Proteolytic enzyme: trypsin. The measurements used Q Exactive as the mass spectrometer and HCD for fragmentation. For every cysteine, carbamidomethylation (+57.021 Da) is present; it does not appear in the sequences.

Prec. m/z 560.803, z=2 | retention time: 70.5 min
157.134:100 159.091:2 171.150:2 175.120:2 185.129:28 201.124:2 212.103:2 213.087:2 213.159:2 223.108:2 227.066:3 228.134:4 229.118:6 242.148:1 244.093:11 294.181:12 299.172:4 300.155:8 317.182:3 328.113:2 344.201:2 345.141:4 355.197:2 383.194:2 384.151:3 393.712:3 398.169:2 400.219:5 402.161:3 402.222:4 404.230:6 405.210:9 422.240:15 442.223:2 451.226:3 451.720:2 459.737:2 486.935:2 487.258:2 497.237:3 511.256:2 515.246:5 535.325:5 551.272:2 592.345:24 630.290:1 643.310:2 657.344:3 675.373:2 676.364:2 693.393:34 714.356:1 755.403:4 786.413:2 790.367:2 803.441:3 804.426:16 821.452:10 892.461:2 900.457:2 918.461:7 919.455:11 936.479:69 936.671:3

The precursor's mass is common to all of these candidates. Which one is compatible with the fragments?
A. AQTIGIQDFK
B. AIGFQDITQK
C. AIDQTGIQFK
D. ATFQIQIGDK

Candidate C, AIDQTGIQFK. Matched b and y ion counts: 1 for A, 3 for B, 9 for C and 0 for D.

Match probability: 99%
Identified fragments: 294.181 -> y2; 422.240 -> y3; 535.325 -> y4; 592.345 -> y5; 693.393 -> y6; 821.452 -> y7; 936.479 -> y8; 185.129 -> b2; 300.155 -> b3; 404.230 -> y3-H2O; 405.210 -> y3-NH3; 676.364 -> y6-NH3; 803.441 -> y7-H2O; 804.426 -> y7-NH3; 402.222 -> y7-H2O^2; 918.461 -> y8-H2O; 919.455 -> y8-NH3; 459.737 -> y8-H2O^2; 511.256 -> b5-H2O; 157.134 -> a2; 201.124 -> int ID-CO; 229.118 -> int ID; 242.148 -> int IQ; 244.093 -> int DQ; 299.172 -> int GIQ; 345.141 -> int DQT; 400.219 -> int QTGI; 402.161 -> int DQTG